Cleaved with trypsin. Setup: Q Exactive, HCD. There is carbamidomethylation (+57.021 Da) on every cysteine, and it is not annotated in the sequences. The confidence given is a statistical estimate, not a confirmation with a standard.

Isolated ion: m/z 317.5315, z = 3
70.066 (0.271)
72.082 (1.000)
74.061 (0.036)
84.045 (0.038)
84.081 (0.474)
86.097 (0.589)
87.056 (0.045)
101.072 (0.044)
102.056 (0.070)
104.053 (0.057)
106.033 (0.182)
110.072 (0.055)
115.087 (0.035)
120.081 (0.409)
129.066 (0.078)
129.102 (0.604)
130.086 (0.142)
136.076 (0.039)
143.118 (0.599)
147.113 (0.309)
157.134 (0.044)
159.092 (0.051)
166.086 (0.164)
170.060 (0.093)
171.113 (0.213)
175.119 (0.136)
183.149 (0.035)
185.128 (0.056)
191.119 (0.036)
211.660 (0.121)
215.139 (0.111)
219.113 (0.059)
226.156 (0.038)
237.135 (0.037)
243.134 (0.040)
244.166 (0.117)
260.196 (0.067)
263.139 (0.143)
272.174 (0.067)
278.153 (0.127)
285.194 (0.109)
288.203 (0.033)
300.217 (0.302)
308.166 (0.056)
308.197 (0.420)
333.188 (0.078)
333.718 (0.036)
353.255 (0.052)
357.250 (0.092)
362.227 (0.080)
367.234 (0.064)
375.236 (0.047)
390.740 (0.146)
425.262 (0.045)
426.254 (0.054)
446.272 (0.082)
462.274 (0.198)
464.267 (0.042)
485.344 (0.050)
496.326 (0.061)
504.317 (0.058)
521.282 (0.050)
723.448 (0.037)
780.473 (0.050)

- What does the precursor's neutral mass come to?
  M = (m/z − 1.00728) × 3 = 949.573 Da.

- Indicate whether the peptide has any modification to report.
  No reportable modification.

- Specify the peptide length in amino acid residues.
  The peptide has 10 residues.

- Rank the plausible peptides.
  VAGGGIHVLK
ID confidence: 0.99
Alternatives: -

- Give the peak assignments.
  m/z 72.082: imm(V)
m/z 74.061: y(1)++
m/z 84.081: imm(K-NH3)
m/z 86.097: imm(L/I)
m/z 110.072: imm(H)
m/z 129.102: y(1)-H2O
m/z 130.086: y(1)-NH3
m/z 143.118: a(2)
m/z 147.113: y(1)
m/z 171.113: b(2)
m/z 260.196: y(2)
m/z 333.718: y(6)++
m/z 362.227: y(7)++
m/z 390.740: y(8)++
m/z 426.254: y(9)++
m/z 496.326: y(4)
m/z 723.448: y(7)
m/z 780.473: y(8)

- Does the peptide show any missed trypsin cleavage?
  It has none.

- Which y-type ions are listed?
  y1, y2, y4, y6, y7, y8 and y9.

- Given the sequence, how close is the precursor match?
  m/z (calc) = 317.5309; error = +1.9 ppm.